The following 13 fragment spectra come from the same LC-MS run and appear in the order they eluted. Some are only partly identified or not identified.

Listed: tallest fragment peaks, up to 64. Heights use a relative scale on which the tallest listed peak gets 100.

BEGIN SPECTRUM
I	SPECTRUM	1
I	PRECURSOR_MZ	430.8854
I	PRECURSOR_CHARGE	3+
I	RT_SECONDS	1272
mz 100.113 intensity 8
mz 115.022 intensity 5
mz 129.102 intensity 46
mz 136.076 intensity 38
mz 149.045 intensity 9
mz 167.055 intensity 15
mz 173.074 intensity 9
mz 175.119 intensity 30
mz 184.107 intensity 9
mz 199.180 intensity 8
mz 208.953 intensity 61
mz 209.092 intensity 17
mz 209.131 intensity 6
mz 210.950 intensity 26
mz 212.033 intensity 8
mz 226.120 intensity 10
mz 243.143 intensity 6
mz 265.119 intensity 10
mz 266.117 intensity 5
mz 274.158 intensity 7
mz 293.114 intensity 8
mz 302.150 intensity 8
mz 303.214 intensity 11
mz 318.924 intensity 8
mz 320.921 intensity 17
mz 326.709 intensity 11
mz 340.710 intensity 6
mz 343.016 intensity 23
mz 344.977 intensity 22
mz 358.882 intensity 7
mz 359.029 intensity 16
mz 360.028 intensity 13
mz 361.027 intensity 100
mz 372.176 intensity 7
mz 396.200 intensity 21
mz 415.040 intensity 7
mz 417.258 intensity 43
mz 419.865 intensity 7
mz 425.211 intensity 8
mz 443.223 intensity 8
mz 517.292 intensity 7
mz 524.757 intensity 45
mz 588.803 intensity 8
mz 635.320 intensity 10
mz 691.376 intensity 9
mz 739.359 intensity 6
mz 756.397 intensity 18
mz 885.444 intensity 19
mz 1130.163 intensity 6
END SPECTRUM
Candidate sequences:
* NKYED[Dehydrated]EINKR [possible, 60%]
* NKYEDE[Dehydrated]INKR [unlikely, 30%]
* none of these [unlikely, 10%]
The peaks do not settle the modification site.
Peak assignments under the best match:
m/z 524.757: y8^2
m/z 417.258: y3
m/z 136.076: imm. Y
m/z 175.119: y1
m/z 885.444: y7
m/z 756.397: y6
m/z 303.214: y2
m/z 226.120: b2-NH3
m/z 425.211: precursor-NH3^3
m/z 588.803: y9^2
m/z 443.223: y7^2
m/z 243.143: b2
m/z 739.359: y6-NH3
m/z 209.131: y3^2

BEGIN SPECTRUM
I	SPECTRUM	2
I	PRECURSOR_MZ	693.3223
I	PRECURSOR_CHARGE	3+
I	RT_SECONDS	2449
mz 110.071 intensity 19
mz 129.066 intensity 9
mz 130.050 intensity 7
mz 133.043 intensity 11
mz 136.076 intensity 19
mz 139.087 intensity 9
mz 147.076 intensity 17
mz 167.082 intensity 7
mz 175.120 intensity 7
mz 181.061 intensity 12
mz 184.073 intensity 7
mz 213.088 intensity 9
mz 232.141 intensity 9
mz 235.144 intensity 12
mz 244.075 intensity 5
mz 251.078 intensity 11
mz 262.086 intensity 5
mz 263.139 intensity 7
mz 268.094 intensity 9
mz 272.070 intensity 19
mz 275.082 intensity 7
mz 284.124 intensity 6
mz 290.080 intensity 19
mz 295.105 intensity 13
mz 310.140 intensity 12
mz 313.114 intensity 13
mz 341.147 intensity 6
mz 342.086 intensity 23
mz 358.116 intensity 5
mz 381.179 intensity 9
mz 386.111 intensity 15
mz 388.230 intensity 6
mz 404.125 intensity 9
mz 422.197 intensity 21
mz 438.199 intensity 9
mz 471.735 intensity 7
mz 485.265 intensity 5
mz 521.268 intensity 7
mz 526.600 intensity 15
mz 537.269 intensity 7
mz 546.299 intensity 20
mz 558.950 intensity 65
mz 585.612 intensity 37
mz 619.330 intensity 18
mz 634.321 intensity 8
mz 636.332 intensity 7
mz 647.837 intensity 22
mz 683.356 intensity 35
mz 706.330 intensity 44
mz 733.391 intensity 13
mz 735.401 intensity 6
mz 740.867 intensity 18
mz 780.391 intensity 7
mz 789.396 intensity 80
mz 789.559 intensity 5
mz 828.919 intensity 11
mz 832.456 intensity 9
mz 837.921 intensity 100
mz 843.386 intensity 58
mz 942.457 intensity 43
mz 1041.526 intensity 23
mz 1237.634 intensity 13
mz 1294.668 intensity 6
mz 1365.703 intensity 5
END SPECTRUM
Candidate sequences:
* [Formyl]-TC[Carbamidomethyl]NPPDAGPVVVHC[Carbamidomethyl]SAGVGR [likely, 80%]
* T[Formyl]C[Carbamidomethyl]NPPDAGPVVVHC[Carbamidomethyl]SAGVGR [unlikely, 10%]
The peaks do not settle the modification site.
Peak assignments under the best match:
m/z 837.921: y17^2
m/z 789.396: y16^2
m/z 558.950: y17^3
m/z 843.386: y8
m/z 706.330: y7
m/z 942.457: y9
m/z 683.356: y14^2
m/z 1041.526: y10
m/z 647.837: y13^2
m/z 422.197: y8^2
m/z 546.299: y6
m/z 272.070: b2-H2O
m/z 110.071: imm. H
m/z 290.080: b2
m/z 740.867: y15^2
m/z 619.330: y12^2
m/z 386.111: b3-H2O
m/z 1237.634: y12
m/z 310.140: int PPD
m/z 828.919: y17-H2O^2
m/z 133.043: imm. C(cam)
m/z 232.141: y2
m/z 438.199: int PPDAG
m/z 404.125: b3
m/z 129.066: int AG
m/z 213.088: int PD
m/z 381.179: int PPDA
m/z 537.269: int PDAGPV
m/z 130.050: b1
m/z 275.082: int C[Carbamidomethyl]N
m/z 471.735: y9^2
m/z 780.391: y16-H2O^2
m/z 521.268: y10^2
m/z 175.120: y1
m/z 341.147: int PDAG
m/z 1294.668: y13
m/z 388.230: y4
m/z 284.124: int PDA
m/z 262.086: a2
m/z 1365.703: y14

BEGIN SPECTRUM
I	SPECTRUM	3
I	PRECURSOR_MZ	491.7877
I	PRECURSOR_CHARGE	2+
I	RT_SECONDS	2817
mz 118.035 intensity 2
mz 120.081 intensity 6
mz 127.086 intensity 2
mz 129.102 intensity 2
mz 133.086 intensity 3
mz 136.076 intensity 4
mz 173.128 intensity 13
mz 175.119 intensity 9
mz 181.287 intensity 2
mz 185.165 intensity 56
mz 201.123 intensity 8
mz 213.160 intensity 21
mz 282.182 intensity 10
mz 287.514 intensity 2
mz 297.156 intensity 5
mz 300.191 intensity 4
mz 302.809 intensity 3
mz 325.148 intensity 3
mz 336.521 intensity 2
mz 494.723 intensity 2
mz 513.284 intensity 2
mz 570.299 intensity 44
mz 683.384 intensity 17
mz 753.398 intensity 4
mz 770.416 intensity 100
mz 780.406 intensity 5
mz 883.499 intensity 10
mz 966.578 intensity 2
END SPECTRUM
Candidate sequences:
* VLSIGD[Dehydrated]GIAR [probable, 85%]
* none of these [unlikely, 15%]
Elemental formula: C43H75N13O13 | Mass error: +0.1 ppm | Stretches of unproven order: G5-A9
Peak assignments:
m/z 770.416: y8
m/z 185.165: a2
m/z 570.299: y6
m/z 213.160: b2
m/z 683.384: y7
m/z 173.128: int LS-CO
m/z 282.182: b3-H2O
m/z 883.499: y9
m/z 175.119: y1
m/z 201.123: int LS
m/z 300.191: b3

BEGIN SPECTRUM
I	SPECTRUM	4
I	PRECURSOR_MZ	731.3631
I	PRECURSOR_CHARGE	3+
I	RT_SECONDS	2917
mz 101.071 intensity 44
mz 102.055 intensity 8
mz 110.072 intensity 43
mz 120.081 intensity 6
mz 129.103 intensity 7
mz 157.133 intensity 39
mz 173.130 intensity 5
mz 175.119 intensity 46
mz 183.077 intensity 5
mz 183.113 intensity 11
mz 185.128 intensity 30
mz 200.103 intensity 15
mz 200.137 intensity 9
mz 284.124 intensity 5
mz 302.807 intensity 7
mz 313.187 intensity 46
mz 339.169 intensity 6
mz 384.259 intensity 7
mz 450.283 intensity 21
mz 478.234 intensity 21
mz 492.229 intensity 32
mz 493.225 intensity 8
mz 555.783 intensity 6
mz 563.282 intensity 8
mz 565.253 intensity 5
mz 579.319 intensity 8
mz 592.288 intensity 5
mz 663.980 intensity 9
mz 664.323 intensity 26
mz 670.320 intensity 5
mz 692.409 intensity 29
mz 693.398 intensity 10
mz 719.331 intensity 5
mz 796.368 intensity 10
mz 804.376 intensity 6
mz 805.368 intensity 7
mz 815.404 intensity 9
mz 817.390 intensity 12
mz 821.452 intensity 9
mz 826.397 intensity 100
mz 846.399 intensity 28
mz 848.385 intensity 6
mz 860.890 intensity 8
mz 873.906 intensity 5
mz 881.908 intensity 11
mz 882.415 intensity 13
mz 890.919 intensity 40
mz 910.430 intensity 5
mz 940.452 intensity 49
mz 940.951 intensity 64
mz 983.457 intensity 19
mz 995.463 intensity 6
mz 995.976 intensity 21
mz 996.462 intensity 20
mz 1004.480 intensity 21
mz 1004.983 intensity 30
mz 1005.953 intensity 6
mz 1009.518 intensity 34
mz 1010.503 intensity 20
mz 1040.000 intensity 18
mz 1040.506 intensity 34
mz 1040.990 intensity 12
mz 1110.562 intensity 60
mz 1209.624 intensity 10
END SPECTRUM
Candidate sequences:
* LAQVEPGEHVTGMELEFKR plus a sodium ion in place of a proton (+21.982 Da), site not determined [probable, 90%]
Peak assignments:
m/z 940.951: y16^2 isotope
m/z 1110.562: y9
m/z 940.452: y16^2
m/z 175.119: y1
m/z 313.187: b3
m/z 101.071: imm. Q
m/z 110.072: imm. H
m/z 890.919: y15^2
m/z 157.133: a2
m/z 1040.506: y18^2 isotope
m/z 1009.518: y8
m/z 492.229: b9^2
m/z 1004.983: y17^2 isotope
m/z 185.128: b2
m/z 692.409: y5
m/z 846.399: b8
m/z 995.976: y17-NH3^2
m/z 1004.480: y17^2
m/z 450.283: y3
m/z 983.457: b9
m/z 1040.000: y18^2
m/z 200.103: int AQ
m/z 882.415: y15-H2O^2 isotope
m/z 881.908: y15-H2O^2
m/z 1209.624: y10
m/z 815.404: y14^2
m/z 821.452: y6
m/z 579.319: y4
m/z 102.055: imm. E
m/z 563.282: b5
m/z 120.081: imm. F
m/z 555.783: y9^2
m/z 592.288: b11^2
m/z 284.124: int PGE

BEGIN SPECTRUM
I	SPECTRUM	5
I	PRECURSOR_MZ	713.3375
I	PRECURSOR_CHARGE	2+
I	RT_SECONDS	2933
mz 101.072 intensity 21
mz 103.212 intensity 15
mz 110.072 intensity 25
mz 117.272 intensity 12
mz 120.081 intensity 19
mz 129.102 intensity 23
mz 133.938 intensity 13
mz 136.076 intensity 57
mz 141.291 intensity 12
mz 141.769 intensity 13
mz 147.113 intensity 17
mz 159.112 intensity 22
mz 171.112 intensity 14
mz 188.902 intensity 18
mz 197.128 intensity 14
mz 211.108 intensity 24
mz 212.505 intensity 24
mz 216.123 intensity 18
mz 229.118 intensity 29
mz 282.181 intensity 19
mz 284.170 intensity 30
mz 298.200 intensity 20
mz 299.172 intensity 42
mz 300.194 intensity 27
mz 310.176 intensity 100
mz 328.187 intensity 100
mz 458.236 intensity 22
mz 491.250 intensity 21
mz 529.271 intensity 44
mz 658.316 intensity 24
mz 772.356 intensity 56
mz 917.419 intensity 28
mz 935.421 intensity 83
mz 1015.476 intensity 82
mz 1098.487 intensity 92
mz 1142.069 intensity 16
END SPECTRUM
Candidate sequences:
* [Formyl]-ISVYYNEASSHK [probable, 90%]
Elemental formula: C63H92N16O22 | Mass error: +2.3 ppm | Stretches of unproven order: I1-S2
Peak assignments:
m/z 310.176: b3-H2O
m/z 328.187: b3
m/z 1098.487: y9
m/z 935.421: y8
m/z 136.076: imm. Y
m/z 772.356: y7
m/z 529.271: y5
m/z 284.170: y2
m/z 229.118: b2
m/z 917.419: y8-H2O
m/z 300.194: a3
m/z 110.072: imm. H
m/z 658.316: y6
m/z 211.108: b2-H2O
m/z 129.102: y1-H2O
m/z 458.236: y4
m/z 491.250: b4
m/z 147.113: y1

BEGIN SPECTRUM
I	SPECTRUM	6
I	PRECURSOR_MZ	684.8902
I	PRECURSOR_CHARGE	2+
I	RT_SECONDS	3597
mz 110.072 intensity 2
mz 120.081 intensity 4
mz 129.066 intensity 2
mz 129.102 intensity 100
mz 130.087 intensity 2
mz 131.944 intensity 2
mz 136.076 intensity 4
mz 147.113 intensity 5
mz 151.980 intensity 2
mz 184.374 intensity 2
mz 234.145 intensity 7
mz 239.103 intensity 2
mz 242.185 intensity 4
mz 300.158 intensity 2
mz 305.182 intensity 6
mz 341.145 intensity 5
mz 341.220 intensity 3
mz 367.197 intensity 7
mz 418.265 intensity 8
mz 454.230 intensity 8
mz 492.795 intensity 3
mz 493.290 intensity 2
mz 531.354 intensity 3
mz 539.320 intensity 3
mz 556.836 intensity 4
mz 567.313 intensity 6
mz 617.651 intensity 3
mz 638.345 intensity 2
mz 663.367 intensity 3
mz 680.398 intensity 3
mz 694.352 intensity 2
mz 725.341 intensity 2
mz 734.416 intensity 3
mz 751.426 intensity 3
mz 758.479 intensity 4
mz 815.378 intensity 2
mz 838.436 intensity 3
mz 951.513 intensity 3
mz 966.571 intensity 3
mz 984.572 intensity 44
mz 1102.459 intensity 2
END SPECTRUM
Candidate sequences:
* [Formyl]-DLKPENLLLASK [likely, 80%]
* none of these [unlikely, 20%]
Peak assignments:
m/z 129.102: y1-H2O
m/z 984.572: y9
m/z 454.230: int PENL
m/z 418.265: y4
m/z 234.145: y2
m/z 367.197: b3-H2O
m/z 305.182: y3
m/z 567.313: int PENLL
m/z 341.145: int PEN
m/z 147.113: y1
m/z 556.836: y10^2
m/z 758.479: y7
m/z 531.354: y5
m/z 492.795: y9^2
m/z 680.398: int PENLLL
m/z 951.513: b8
m/z 341.220: int NLL
m/z 966.571: y9-H2O
m/z 838.436: b7
m/z 239.103: b2-H2O
m/z 725.341: b6
m/z 130.087: y1-NH3

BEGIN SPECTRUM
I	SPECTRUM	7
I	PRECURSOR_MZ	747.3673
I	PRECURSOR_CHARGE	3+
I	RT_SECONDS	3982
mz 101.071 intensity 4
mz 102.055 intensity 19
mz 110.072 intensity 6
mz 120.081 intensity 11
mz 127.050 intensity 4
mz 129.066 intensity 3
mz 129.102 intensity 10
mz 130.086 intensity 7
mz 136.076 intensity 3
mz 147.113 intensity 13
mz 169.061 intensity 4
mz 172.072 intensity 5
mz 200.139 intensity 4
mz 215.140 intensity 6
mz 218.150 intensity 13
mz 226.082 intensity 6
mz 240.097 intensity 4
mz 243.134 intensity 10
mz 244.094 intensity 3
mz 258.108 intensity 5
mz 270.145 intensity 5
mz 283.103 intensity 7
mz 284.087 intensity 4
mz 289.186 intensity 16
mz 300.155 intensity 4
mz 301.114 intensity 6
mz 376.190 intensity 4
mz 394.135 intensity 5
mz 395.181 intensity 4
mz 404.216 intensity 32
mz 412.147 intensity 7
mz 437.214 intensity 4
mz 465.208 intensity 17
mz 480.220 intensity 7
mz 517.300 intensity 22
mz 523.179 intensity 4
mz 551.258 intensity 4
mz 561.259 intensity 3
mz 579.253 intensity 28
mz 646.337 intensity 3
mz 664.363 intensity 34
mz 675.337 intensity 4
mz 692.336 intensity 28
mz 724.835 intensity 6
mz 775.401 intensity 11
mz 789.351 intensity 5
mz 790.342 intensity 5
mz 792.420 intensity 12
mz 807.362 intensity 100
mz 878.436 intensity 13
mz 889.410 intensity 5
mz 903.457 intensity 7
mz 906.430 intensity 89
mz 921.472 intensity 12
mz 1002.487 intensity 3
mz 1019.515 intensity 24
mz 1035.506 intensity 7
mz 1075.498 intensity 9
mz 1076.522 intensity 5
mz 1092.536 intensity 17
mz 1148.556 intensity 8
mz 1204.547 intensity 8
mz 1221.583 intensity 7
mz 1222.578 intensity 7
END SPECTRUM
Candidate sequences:
* [Formyl]-LGEHNINVLEGNEQFVNSAK [possible, 40%]
* none of these [possible, 60%]
Peak assignments:
m/z 579.253: b5
m/z 692.336: b6
m/z 102.055: imm. E
m/z 465.208: b4
m/z 147.113: y1
m/z 218.150: y2
m/z 120.081: imm. F
m/z 129.102: y1-H2O
m/z 130.086: y1-NH3
m/z 1222.578: y11
m/z 283.103: int EGN-H2O
m/z 110.072: imm. H
m/z 301.114: int EGN
m/z 789.351: b7-NH3
m/z 101.071: imm. Q
m/z 437.214: a4
m/z 395.181: b7-NH3^2
m/z 551.258: a5
m/z 200.139: y2-H2O
m/z 300.155: a3

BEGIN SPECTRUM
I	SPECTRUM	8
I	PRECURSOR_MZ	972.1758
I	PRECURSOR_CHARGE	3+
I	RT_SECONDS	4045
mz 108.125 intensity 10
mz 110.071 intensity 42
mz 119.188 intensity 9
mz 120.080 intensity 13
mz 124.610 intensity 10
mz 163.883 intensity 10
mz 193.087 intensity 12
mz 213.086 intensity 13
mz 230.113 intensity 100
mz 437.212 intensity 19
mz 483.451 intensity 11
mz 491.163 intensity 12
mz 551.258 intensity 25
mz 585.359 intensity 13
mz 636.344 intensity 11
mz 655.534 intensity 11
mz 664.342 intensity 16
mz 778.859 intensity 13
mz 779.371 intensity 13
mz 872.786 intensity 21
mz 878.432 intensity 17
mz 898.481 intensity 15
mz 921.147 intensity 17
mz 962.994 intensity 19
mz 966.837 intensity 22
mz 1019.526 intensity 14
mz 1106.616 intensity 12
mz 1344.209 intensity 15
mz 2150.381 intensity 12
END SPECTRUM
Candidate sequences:
* LGEHNIN[Deamidated]VLEGNEQFIDAANIIKHPK [unlikely, 35%]
* LGEHNINVLEGN[Deamidated]EQFIDAANIIKHPK [unlikely, 10%]
* LGEHNINVLEGNEQ[Deamidated]FIDAANIIKHPK [unlikely, 10%]
* none of these [possible, 45%]
The peaks do not settle the modification site.
Peak assignments under the best match:
m/z 110.071: imm. H
m/z 551.258: b5
m/z 437.212: b4
m/z 878.432: b8
m/z 664.342: b6
m/z 120.080: imm. F
m/z 779.371: b7
m/z 1106.616: y10
m/z 636.344: a6

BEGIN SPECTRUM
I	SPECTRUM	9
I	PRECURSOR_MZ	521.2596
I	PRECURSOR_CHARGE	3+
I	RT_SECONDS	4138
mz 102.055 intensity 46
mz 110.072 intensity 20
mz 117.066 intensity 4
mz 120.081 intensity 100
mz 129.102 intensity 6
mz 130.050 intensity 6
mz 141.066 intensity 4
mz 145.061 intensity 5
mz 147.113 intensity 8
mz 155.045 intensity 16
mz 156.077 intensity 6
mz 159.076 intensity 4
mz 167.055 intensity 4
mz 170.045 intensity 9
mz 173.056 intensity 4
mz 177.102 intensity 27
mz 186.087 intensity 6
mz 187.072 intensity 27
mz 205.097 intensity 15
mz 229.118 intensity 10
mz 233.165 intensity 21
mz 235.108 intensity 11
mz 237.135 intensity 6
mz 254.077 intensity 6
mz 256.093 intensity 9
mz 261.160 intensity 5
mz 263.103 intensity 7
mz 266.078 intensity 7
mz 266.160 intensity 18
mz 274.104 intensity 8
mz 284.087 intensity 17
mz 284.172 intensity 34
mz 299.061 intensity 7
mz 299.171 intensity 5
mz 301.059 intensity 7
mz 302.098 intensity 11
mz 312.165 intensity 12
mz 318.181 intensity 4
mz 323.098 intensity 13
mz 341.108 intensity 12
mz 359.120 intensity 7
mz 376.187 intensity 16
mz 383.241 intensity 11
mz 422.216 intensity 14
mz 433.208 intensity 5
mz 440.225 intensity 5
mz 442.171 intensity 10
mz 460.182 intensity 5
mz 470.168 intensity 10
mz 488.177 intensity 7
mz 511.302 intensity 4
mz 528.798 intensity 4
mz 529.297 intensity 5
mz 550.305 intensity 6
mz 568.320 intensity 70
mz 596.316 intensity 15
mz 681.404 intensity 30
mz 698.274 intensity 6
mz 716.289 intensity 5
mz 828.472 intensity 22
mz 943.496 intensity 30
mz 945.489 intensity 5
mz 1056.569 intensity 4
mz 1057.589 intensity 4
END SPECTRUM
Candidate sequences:
* [Formyl]-SGEGFIDFIGQVHK [probable, 85%]
* none of these [unlikely, 15%]
Elemental formula: C71H104N18O22 | Mass error: -0.2 ppm | Stretches of unproven order: S1-G2
Peak assignments:
m/z 120.081: imm. F
m/z 568.320: y5
m/z 102.055: imm. E
m/z 284.172: y2
m/z 943.496: y8
m/z 681.404: y6
m/z 177.102: int GF-CO
m/z 187.072: int GE
m/z 828.472: y7
m/z 233.165: int FI-CO
m/z 110.072: imm. H
m/z 266.160: y2-H2O
m/z 284.087: b3-H2O
m/z 155.045: b2-H2O
m/z 376.187: int FID
m/z 205.097: int GF
m/z 422.216: int GQVH
m/z 341.108: b4-H2O
m/z 383.241: y3
m/z 302.098: b3
m/z 235.108: int DF-CO
m/z 229.118: int ID
m/z 274.104: a3
m/z 147.113: y1
m/z 488.177: b5-H2O
m/z 263.103: int DF
m/z 359.120: b4
m/z 129.102: y1-H2O
m/z 237.135: int VH
m/z 186.087: int GQ
m/z 433.208: int GFID
m/z 261.160: int FI
m/z 716.289: b7-H2O
m/z 145.061: a2
m/z 299.171: int IGQ
m/z 529.297: y9^2 isotope
m/z 173.056: b2
m/z 159.076: int GE-CO
m/z 511.302: y4
m/z 528.798: y9^2
m/z 318.181: int GFI

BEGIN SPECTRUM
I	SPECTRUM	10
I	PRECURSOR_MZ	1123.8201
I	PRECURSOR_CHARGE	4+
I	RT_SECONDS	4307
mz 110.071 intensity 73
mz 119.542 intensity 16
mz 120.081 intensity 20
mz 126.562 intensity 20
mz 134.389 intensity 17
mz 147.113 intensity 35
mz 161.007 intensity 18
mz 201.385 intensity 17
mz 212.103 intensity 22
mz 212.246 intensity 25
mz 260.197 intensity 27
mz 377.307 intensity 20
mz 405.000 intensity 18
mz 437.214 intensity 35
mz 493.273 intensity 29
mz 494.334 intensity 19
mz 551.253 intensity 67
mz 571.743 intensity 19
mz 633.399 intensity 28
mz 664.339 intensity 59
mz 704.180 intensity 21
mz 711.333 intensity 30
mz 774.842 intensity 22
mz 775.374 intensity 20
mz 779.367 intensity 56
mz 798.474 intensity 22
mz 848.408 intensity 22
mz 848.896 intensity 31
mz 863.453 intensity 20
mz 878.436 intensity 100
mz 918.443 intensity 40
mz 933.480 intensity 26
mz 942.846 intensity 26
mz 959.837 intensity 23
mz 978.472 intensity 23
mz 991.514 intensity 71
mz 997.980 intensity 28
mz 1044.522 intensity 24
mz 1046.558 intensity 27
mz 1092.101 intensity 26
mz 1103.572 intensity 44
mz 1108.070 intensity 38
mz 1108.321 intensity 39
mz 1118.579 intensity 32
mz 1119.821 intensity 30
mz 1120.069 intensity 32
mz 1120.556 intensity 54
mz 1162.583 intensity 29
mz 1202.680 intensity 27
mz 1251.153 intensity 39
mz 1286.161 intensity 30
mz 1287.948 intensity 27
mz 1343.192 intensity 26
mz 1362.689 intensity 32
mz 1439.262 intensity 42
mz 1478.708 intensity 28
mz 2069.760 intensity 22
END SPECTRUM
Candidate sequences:
* LGEHNIDVLEGNEQFINAAKIITHPNFNGNTLDN[Deamidated]DIM[Oxidation]LIK [possible, 55%]
* LGEHNIDVLEGNEQFINAAKIITHPNFN[Deamidated]GNTLDNDIM[Oxidation]LIK [unlikely, 20%]
* none of these [unlikely, 25%]
The peaks do not settle the modification site.
Peak assignments under the best match:
m/z 878.436: b8
m/z 110.071: imm. H
m/z 991.514: b9
m/z 551.253: b5
m/z 664.339: b6
m/z 779.367: b7
m/z 1120.556: b10
m/z 918.443: y16^2
m/z 437.214: b4
m/z 147.113: y1
m/z 633.399: y5
m/z 260.197: y2
m/z 978.472: y8
m/z 848.408: b15^2
m/z 212.103: int PN
m/z 120.081: imm. F
m/z 863.453: y7

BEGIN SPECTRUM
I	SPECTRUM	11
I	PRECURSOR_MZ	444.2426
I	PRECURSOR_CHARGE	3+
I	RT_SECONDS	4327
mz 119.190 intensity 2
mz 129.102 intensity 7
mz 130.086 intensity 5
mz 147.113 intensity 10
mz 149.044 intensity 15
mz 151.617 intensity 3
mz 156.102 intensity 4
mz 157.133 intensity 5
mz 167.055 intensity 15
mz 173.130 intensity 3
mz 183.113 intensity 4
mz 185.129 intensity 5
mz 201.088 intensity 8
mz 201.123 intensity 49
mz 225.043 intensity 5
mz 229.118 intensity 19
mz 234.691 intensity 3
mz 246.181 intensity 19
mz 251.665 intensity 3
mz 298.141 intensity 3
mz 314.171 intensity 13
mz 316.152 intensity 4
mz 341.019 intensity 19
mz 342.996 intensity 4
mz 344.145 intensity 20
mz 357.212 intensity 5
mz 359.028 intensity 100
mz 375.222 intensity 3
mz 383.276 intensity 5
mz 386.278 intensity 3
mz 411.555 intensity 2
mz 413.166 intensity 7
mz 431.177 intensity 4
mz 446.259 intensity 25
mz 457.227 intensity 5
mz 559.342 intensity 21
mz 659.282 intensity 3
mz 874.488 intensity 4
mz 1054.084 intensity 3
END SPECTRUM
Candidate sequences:
* [Formyl]-SLDLDSIIAEVK [likely, 65%]
* none of these [unlikely, 35%]
Peak assignments:
m/z 201.123: a2
m/z 446.259: y4
m/z 559.342: y5
m/z 344.145: b3
m/z 229.118: b2
m/z 246.181: y2
m/z 314.171: int IAE
m/z 147.113: y1
m/z 201.088: int AE
m/z 129.102: y1-H2O
m/z 157.133: int IA-CO
m/z 185.129: int IA
m/z 357.212: y3-H2O
m/z 457.227: b4
m/z 130.086: y1-NH3
m/z 874.488: y8
m/z 316.152: a3
m/z 431.177: int DLDS
m/z 659.282: b6
m/z 375.222: y3

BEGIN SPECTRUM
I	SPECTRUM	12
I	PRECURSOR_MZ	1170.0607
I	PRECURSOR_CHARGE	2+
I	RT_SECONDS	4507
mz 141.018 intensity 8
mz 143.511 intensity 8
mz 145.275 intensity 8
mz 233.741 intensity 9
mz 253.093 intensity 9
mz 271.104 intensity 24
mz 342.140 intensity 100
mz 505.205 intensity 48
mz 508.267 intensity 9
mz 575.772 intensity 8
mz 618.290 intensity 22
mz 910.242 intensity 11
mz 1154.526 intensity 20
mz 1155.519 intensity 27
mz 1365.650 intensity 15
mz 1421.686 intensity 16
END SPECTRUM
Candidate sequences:
* [Formyl]-QNAYIATQGPLPETFGDFWR [possible, 40%]
* none of these [possible, 60%]
Peak assignments:
m/z 342.140: b3
m/z 505.205: b4
m/z 1155.519: y9 isotope
m/z 271.104: b2
m/z 618.290: b5
m/z 1154.526: y9
m/z 1421.686: y12
m/z 253.093: b2-H2O
m/z 508.267: y3

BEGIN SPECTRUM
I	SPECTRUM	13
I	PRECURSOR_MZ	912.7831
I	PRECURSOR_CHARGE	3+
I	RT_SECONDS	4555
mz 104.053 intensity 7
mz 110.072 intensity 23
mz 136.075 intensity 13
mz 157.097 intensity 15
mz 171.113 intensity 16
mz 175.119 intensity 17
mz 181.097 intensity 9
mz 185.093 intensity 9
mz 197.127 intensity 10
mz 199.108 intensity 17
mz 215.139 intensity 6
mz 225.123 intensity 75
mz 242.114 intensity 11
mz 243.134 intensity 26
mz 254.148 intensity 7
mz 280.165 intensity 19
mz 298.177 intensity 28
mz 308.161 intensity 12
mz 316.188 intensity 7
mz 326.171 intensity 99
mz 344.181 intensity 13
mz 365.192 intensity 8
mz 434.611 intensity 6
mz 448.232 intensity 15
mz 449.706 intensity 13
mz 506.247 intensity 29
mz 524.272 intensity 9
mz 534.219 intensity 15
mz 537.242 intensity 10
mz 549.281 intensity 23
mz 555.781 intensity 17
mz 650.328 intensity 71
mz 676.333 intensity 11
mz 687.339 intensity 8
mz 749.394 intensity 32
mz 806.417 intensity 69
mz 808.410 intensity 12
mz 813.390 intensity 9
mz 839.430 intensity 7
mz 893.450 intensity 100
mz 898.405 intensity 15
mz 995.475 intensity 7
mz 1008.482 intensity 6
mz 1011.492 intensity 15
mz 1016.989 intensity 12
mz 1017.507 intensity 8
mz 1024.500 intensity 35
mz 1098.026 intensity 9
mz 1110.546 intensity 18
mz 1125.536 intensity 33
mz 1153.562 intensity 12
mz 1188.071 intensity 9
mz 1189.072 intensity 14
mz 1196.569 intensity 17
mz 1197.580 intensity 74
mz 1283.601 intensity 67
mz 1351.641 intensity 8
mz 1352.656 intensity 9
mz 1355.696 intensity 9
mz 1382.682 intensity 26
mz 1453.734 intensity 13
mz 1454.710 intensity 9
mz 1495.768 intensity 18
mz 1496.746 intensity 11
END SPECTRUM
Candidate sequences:
* [Formyl]-LTTPTYGDLNHLVSATMSGVTTC[Carbamidomethyl]LR [probable, 85%]
* none of these [unlikely, 15%]
Elemental formula: C116H190N32O40S2 | Mass error: +0.6 ppm | Stretches of unproven order: L1-T2, P4-T5, Y6-H11, C23-L24
Peak assignments:
m/z 893.450: y8
m/z 326.171: b3-H2O
m/z 225.123: b2-H2O
m/z 650.328: y5
m/z 806.417: y7
m/z 1283.601: y12
m/z 1024.500: y9
m/z 1125.536: y10
m/z 749.394: y6
m/z 1382.682: y13
m/z 243.134: b2
m/z 549.281: y4
m/z 110.072: imm. H
m/z 1495.768: y14
m/z 175.119: y1
m/z 1196.569: y11
m/z 199.108: int TP
m/z 171.113: int TP-CO
m/z 534.219: int PTYGD
m/z 448.232: y3
m/z 157.097: int GV
m/z 344.181: b3
m/z 136.075: imm. Y
m/z 1453.734: b13
m/z 808.410: y15-NH3^2
m/z 1188.071: y22-H2O^2
m/z 1098.026: y20^2
m/z 181.097: int TP-H2O
m/z 524.272: b5-H2O
m/z 687.339: b6-H2O
m/z 365.192: int LNH
m/z 104.053: imm. M
m/z 316.188: a3
m/z 215.139: a2

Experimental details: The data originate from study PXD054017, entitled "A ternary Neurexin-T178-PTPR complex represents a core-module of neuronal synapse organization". Species in the dataset: Mus musculus and Rattus norvegicus. Proteolysis was carried out with trypsin.